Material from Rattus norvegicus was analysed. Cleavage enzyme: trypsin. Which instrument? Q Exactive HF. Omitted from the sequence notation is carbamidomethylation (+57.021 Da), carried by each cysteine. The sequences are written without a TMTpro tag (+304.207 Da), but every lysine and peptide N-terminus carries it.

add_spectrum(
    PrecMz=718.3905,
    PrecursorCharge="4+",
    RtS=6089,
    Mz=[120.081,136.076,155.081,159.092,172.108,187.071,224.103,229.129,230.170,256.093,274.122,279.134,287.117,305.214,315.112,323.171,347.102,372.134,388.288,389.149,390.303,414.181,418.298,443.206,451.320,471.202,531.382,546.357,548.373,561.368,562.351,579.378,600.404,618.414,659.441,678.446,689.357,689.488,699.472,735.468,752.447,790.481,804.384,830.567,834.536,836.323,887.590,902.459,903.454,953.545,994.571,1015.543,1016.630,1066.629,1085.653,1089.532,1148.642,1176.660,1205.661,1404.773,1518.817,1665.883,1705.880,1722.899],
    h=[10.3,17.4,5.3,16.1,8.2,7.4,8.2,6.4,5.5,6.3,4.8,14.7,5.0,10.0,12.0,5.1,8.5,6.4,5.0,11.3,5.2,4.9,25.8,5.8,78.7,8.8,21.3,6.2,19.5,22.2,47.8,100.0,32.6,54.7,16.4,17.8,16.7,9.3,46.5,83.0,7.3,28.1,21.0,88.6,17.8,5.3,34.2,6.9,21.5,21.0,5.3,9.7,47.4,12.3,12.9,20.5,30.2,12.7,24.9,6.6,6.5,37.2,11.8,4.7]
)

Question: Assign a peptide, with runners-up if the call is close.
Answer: ILSVIGECLDNFGPGCVGVQK (0.99)

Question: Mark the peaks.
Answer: {"y2": 579.378, "b5": 830.567, "y4": 735.468, "y1": 451.320, "b3": 618.414, "y2-NH3": 562.351, "b7": 1016.630, "b4-H2O": 699.472, "b12": 1665.883, "b6": 887.590, "b3-H2O": 600.404, "y8": 1148.642, "b1": 418.298, "y9": 1205.661, "y2-H2O": 561.368, "b2": 531.382, "y3": 678.446, "y5": 834.536, "b8": 1176.660, "PGC internal": 315.112, "b13-NH3": 1705.880, "CLD internal": 389.149, "imm F": 120.081, "intact tag": 305.214, "PGCVG internal": 471.202, "GEC internal": 347.102, "GE internal": 187.071, "b10": 1404.773, "b11": 1518.817, "GPGC internal": 372.134, "y6": 994.571, "GP internal": 155.081, "a1": 390.303, "PGCV internal": 414.181, "CL internal": 274.122, "b13": 1722.899}

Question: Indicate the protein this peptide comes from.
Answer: Mitochondrial poly(A) polymerase (Mtpap, D3ZPN5), residues 305 to 325.

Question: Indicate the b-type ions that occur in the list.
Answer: b1, b2, b3, b5, b6, b7, b8, b10, b11, b12 and b13.